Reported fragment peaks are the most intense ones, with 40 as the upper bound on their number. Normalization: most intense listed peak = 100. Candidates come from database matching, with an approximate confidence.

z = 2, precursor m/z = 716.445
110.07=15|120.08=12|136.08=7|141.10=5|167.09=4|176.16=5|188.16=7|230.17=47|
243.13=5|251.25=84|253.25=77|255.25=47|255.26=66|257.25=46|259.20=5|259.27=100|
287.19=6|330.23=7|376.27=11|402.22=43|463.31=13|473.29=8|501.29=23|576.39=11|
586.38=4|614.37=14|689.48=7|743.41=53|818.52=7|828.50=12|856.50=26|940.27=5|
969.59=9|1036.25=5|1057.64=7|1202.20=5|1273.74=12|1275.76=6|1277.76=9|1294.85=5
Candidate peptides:
1. [TMT6plex]-GDVLELISK[TMT6plex] (confident)
Modified residues: a TMT 6/10/11-plex tag on the N-terminus and a TMT 6/10/11-plex tag on K9 | Elemental formula: C59[13C]8H116N12[15N]2O19 | Calculated monoisotopic mass: 1430.8750 Da | Explained intensity: 36% | Bonds covered: 8 of 8 | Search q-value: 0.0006 | Protein: Proto-oncogene C-crk (MGAL_10B014423, A0A8B6EKI7) | Organism: Mytilus galloprovincialis | Measured neutral mass: 1430.875 Da
Ion assignments: 376.27 = y_1; 463.31 = y_2; 576.39 = y_3; 689.48 = y_4; 818.52 = y_5; 287.19 = b_1; 402.22 = b_2; 501.29 = b_3; 614.37 = b_4; 743.41 = b_5; 856.50 = b_6; 969.59 = b_7; 259.20 = a_1; 473.29 = a_3; 586.38 = a_4; 828.50 = a_6; 230.17 = tag ion

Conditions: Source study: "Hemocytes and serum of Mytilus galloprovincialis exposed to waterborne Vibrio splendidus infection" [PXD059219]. The sample is from Mytilus galloprovincialis. The sample: run type: fraction series; material: hemocytes; tmt mix: 5 control and 5 Vibrio splendidus infected pools; fraction: high pH fraction 5. Protease: trypsin. MS used: LTQ Orbitrap Elite.